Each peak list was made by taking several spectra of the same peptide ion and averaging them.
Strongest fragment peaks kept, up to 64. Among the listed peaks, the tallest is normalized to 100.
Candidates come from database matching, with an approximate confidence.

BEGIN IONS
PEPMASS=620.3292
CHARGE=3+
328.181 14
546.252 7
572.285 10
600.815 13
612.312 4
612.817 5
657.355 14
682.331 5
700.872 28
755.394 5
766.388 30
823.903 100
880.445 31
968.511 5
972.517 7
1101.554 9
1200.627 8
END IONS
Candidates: {"VLDMSLVESRPELWGK": "99%"}
Formula: C83H135N21O25S; Monoisotopic mass: 1857.9659 Da; Intensity explained: 89%; Order not fixed by the main ion series: S9-K16
Labelled peaks:
328.18 b3
546.25 b5
600.82 y10++
657.36 y11++
700.87 y12++
766.39 y13++
823.90 y14++
880.45 y15++
972.52 y8
1101.55 y9
1200.63 y10

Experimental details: Derived from Zea mays. Which fragmentation method? CID.